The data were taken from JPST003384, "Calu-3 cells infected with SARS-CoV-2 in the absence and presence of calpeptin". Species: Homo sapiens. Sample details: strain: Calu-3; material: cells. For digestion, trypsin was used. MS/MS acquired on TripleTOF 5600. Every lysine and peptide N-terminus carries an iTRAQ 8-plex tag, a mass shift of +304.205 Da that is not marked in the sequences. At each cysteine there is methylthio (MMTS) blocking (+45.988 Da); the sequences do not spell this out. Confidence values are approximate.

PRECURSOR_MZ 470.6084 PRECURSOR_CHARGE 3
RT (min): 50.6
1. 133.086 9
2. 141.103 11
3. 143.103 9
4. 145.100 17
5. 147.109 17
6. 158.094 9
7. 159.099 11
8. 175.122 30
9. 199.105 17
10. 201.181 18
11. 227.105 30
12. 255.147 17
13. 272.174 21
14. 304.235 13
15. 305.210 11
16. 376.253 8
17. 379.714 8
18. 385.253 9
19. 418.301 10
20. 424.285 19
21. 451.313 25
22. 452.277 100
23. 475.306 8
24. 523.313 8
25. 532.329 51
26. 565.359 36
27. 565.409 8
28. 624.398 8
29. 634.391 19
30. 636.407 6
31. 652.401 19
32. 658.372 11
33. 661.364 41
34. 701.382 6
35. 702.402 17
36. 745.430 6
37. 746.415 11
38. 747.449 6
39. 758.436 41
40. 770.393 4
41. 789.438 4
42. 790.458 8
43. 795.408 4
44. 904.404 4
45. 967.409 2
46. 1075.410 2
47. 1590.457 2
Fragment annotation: y1 = 175.122; y2 = 272.174; y3 = 385.253; y4 = 532.329; y5 = 661.364; y6 2+ = 379.714; b1 = 452.277; b2 = 565.359; b3 = 652.401; y1-NH3 = 158.094; y2-NH3 = 255.147; b3-H2O = 634.391; a1 = 424.285; a3 = 624.398; internal PE = 227.105
Proposed peptides:
1) FLSPEFIPR (99%)
Chemical formula: C61[13C]7H104N15[15N]O16
Calculated monoisotopic mass: 1408.8021 Da
Protein match: Large ribosomal subunit protein bL19m (MRPL19, P49406)
Position in protein: 75-83
Order not fixed by the main ion series: none